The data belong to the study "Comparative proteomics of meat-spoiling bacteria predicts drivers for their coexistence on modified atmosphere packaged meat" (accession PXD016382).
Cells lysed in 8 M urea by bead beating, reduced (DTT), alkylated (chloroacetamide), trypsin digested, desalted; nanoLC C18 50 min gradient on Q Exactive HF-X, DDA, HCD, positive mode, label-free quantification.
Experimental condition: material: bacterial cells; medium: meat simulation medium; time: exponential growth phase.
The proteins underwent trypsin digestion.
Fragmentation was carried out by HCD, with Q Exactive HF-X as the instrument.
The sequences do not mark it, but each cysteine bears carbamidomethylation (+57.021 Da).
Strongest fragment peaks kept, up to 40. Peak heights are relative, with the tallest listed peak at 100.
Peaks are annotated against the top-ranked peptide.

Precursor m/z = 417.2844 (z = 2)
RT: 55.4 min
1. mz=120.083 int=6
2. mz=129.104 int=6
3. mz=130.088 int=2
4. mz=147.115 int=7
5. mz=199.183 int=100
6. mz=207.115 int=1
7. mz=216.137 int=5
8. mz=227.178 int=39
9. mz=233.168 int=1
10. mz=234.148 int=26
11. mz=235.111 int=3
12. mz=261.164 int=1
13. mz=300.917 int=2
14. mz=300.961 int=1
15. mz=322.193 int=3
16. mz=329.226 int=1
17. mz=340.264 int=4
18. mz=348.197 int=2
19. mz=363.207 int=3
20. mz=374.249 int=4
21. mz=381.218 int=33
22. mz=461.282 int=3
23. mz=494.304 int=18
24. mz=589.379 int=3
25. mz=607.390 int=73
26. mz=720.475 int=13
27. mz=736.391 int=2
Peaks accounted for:
y(1) +K	147.115
y(2) +S	234.148
y(3) +F	381.218
y(4) +L	494.304
y(5) +L	607.390
y(6) +I	720.475
b(2) +LI	227.178
b(3) +L	340.264
y(1)-H2O	129.104
y(1)-NH3	130.088
y(2)-H2O	216.137
y(3)-H2O	363.207
y(5)-H2O	589.379
a(2)	199.183
int(FS-CO)	207.115
int(LF-CO)	233.168
int(FS)	235.111
int(LF)	261.164
int(LFS)	348.197
int(LLF)	374.249
int(LLFS)	461.282
imm F	120.083
Best hit: LILLFSK (confidence 0.98)
Modified residues: none; Chemical formula: C42H72N8O9; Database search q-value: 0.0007